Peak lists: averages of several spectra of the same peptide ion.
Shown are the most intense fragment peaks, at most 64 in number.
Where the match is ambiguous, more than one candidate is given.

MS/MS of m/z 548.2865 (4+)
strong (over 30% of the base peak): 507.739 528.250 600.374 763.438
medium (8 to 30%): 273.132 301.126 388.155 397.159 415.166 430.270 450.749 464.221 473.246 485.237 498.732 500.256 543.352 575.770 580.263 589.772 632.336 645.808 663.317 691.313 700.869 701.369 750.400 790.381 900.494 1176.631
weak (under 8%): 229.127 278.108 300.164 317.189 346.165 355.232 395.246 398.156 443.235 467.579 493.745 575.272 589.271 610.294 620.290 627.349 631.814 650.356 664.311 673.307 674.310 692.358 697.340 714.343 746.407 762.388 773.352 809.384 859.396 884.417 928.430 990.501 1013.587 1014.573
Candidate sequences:
1. HYNLYVHSYLHYGLLAAR [0.99]
Mods: none
Calculated monoisotopic mass: 2189.1170 Da
Intensity explained: 86%
Cleavages seen: 14 of 17
Order not fixed by the main ion series: H1-Y2, A16-R18
Labelled peaks: y2-NH3 (229.127), a2 (273.132), int YN (278.108), y3-NH3 (300.164), b2 (301.126), y3 (317.189), b5^2+ (346.165), int GLLA (355.232), int HSY (388.155), b3-H2O (397.159), b3-H2O isotope (398.156), b3 (415.166), y4 (430.270), y8^2+ (450.749), b7^2+ (464.221), y12^3+ (467.579), y16^4+ (473.246), b8-H2O^2+ (498.732), a4 (500.256), b8^2+ (507.739), b4 (528.250), y5 (543.352), b9-H2O^2+ (580.263), b9^2+ (589.271), y6 (600.374), y11^2+ (632.336), b10^2+ (645.808), a5 (663.317), a5 isotope (664.311), b5-H2O (673.307), b5 (691.313), y12-NH3^2+ (692.358), y12^2+ (700.869), y12^2+ isotope (701.369), b11^2+ (714.343), y7-NH3 (746.407), y13^2+ (750.400), a6 (762.388), y7 (763.438), b6-NH3 (773.352), b6 (790.381), y8 (900.494), y9 (1013.587), y9 isotope (1014.573), y10 (1176.631)

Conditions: Sample source (organism): Zea mays. Fragmentation type: CID.